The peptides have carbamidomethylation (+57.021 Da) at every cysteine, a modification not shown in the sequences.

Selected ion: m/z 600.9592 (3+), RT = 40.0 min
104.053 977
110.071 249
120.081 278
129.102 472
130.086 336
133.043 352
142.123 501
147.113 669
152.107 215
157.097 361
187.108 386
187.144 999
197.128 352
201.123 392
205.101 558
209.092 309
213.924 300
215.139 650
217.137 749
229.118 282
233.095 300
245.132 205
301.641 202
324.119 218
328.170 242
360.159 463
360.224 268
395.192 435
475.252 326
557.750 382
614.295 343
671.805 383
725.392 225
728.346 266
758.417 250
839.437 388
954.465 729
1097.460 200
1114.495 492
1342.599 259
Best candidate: LTMLDLCN(deam)NHIDNVK
Confidence: 0.90
Other contenders: LTMLDLCNN(deam)HIDNVK (0.10)
These differ only in where the modification sits.
Molecular formula: C75H125N21O26S2 | Calculated monoisotopic mass: 1799.8546 Da | Precursor mass error: +0.6 ppm | Matched intensity: 78% | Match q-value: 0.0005 | Observed mass: 1799.856 Da
Identified fragments for the first candidate: 104.053 (immonium M) | 110.071 (immonium H) | 129.102 (y1-H2O) | 130.086 (y1-NH3) | 133.043 (immonium C(cam)) | 147.113 (y1) | 187.144 (a2) | 197.128 (b2-H2O) | 201.123 (int. LD-CO) | 205.101 (int. TM-CO) | 215.139 (b2) | 217.137 (int. ML-CO) | 229.118 (int. LD) | 233.095 (int. TM) | 245.132 (int. ML) | 328.170 (b3-H2O) | 360.159 (int. MLD) | 360.224 (y3) | 475.252 (y4) | 557.750 (y9²⁺) | 614.295 (y10²⁺) | 671.805 (y11²⁺) | 725.392 (y6) | 728.346 (y12²⁺) | 839.437 (y7) | 954.465 (y8) | 1097.460 (y9-NH3) | 1114.495 (y9) | 1342.599 (y11)

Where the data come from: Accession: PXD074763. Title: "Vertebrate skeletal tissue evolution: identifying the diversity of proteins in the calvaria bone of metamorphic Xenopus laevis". organism=Xenopus laevis. Conditions of this sample: material: calvaria bone (frontoparietal); time: stage NF60 (metamorphic tadpole). The digest was prepared with trypsin. Mass spectrometer: Q Exactive HF-X. Fragmentation method: HCD.